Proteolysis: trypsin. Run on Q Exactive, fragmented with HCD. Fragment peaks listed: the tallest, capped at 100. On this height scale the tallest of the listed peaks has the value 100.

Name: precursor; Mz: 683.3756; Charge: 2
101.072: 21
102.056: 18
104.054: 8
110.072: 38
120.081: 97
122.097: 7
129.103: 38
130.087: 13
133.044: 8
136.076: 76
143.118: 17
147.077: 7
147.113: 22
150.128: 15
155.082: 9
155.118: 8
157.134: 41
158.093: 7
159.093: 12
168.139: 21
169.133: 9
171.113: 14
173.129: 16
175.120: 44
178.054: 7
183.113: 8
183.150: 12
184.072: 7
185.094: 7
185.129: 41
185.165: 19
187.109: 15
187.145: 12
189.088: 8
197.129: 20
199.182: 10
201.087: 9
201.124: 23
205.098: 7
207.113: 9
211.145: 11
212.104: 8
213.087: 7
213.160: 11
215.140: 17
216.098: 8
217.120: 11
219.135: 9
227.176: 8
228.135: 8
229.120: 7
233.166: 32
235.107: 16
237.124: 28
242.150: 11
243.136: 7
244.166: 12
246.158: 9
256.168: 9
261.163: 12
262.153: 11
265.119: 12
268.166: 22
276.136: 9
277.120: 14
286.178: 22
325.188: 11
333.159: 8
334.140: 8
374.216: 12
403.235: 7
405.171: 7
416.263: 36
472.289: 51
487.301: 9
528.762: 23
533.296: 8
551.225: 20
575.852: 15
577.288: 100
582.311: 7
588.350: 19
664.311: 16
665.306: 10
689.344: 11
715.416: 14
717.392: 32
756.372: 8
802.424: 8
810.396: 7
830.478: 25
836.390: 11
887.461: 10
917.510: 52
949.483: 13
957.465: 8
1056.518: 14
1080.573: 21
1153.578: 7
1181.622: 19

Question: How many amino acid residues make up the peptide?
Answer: Peptide length = 12 residues.

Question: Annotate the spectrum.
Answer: 175.120 [y1 +R], 246.158 [y2 +A], 374.216 [y3 +Q], 487.301 [y4 +L], 588.350 [y5 +T], 717.392 [y6 +E], 830.478 [y7 +L], 917.510 [y8 +S], 1080.573 [y9 +Y], 1181.622 [y10 +T], 185.129 [b2 +AL], 286.178 [b3 +T], 158.093 [y1-NH3], 582.311 [y10-H2O++], 268.166 [b3-H2O], 157.134 [a2], 101.072 [immonium Q], 102.056 [immonium E], 136.076 [immonium Y]

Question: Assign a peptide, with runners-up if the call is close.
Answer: ALTYSLETLQAR
Posterior probability: 0.99

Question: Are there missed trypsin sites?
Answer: None present.

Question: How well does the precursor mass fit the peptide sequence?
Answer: Theoretical m/z 683.3723; mass error +4.9 ppm.

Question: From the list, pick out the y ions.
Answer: y1, y2, y3, y4, y5, y6, y7, y8, y9 and y10.

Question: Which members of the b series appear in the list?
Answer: b2 and b3.